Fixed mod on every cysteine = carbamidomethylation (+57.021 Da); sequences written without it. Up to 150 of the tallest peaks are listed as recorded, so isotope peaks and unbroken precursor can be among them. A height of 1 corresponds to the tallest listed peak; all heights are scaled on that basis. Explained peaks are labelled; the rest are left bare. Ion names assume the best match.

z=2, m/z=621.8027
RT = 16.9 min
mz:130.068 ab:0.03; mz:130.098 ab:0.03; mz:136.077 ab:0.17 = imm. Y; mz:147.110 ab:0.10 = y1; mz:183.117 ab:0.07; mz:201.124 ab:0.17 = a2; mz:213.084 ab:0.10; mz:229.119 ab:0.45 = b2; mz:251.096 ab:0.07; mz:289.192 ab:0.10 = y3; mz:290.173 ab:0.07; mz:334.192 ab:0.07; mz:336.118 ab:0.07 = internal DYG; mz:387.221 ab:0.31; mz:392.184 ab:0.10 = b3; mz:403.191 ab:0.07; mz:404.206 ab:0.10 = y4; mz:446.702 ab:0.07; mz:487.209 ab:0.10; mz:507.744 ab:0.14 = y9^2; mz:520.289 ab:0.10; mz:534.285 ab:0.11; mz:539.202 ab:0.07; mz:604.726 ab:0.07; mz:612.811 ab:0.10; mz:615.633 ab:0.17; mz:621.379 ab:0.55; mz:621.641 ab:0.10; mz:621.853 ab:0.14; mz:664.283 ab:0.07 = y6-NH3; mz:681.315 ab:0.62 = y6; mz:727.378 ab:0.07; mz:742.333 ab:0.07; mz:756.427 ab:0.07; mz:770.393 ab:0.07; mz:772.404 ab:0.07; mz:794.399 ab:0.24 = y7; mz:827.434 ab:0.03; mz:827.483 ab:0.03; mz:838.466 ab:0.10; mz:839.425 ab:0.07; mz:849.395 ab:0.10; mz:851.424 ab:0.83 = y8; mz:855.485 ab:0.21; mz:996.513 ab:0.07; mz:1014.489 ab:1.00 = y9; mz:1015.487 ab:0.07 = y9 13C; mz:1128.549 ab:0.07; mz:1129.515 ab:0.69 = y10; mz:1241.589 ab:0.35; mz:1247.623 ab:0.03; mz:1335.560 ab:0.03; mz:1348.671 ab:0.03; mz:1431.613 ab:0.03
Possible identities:
* IDYGINYDAAK - almost certain, 99%
Chemical formula: C56H83N13O19 | Theoretical neutral mass: 1241.5928 Da | Precursor error: -1.6 ppm | Cleavages seen: 8 of 10 | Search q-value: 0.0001 | Order not shown by the fragments: N6-Y7

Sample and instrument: Sample conditions: organism: Schwanniomyces etchellsii; strain: CECT 11406; material: yeast cells. Proteolysis: trypsin. Instrument for these spectra: TripleTOF 6600+.